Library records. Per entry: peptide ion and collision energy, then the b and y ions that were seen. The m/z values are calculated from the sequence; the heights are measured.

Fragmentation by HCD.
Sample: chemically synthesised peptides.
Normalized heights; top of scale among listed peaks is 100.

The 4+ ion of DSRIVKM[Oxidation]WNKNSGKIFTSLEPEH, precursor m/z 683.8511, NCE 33
156.077   100% "y1+"
203.066   1% "b2+"
285.119   6% "y2+"
359.167   3% "b3+"
382.172   72% "y3+"
423.729   2% "b7++"
472.251   2% "b4+"
511.215   7% "y4+"
516.768   2% "b8++"
571.320   11% "b5+"
573.790   2% "b9++"
591.986   8% "b15+++"
624.299   6% "y5+"
629.327   3% "y11++"
637.837   4% "b10++"
641.009   3% "b16+++"
674.691   1% "b17+++"
694.859   2% "b11++"
699.415   10% "b6+"
703.702   1% "b18+++"
711.331   16% "y6+"
729.865   2% "y13++"
738.375   2% "b12++"
741.397   2% "b19+++"
766.886   4% "b13++"
784.411   2% "b20+++"
812.378   15% "y7+"
830.933   9% "b14++"
887.475   3% "b15++"
959.447   8% "y8+"
1072.531   1% "y9+"

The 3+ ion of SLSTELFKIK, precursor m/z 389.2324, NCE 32
147.113   53% "y1+"
201.123   53% "b2+"
260.197   59% "y2+"
388.292   53% "y3+"
389.247   53% "y6++"
439.771   18% "y7++"
483.287   18% "y8++"
535.360   100% "y4+"
648.444   88% "y5+"
777.487   82% "y6+"
878.535   12% "y7+"

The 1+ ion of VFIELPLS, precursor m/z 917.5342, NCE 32
247.144   93% "b2+"
316.187   92% "y3+"
360.228   70% "b3+"
429.271   25% "y4+"
489.271   100% "b4+"
558.313   2% "y5+"
602.355   10% "b5+"
671.397   3% "y6+"
699.408   8% "b6+"

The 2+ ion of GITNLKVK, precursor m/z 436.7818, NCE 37
147.113   45% "y1+"
171.113   71% "b2+"
246.181   49% "y2+"
272.160   8% "b3+"
351.729   10% "y6++"
374.276   53% "y3+"
386.203   3% "b4+"
487.360   49% "y4+"
499.287   4% "b5+"
601.403   38% "y5+"
702.451   100% "y6+"
726.451   3% "b7+"

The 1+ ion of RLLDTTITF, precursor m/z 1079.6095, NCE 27
270.192   2% "b2+"
383.277   7% "b3+"
481.266   9% "y4+"
498.303   100% "b4+"
599.351   5% "b5+"
700.399   5% "b6+"
813.483   8% "b7+"
914.531   13% "b8+"